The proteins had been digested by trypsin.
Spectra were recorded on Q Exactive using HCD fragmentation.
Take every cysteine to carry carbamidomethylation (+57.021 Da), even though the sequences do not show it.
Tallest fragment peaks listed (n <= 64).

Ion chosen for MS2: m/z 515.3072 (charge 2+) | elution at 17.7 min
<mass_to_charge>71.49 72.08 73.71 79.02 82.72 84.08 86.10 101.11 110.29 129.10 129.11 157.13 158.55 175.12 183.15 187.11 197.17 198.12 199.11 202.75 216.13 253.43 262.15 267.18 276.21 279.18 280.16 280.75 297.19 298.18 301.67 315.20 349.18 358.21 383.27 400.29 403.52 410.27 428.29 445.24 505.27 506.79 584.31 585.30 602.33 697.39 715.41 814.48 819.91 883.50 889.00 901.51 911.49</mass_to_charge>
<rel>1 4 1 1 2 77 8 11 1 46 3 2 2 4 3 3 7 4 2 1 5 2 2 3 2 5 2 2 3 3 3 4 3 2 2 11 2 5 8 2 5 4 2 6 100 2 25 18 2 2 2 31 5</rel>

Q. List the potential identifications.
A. KSVLPGVSSR
How sure: 99%

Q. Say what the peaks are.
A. imm. V (72.08) | imm. K-NH3 (84.08) | imm. L/I (86.10) | a1 (101.11) | imm. R (129.11) | y1 (175.12) | internal-SV (187.11) | b2-H2O (198.12) | b2-NH3 (199.11) | b2 (216.13) | y2 (262.15) | b3-H2O (297.19) | b3-NH3 (298.18) | y6(2+) (301.67) | b3 (315.20) | y3 (349.18) | y7(2+) (358.21) | a4 (400.29) | b4-H2O (410.27) | b4 (428.29) | y5 (505.27) | prec-NH3(2+) (506.79) | y6-H2O (584.31) | y6-NH3 (585.30) | y6 (602.33) | y7 (715.41) | y8 (814.48) | y9-H2O (883.50) | y9 (901.51)

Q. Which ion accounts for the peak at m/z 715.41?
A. The ion y7 gives the peak at m/z 715.41; it corresponds to the last 7 residues (LPGVSSR), charge 1+.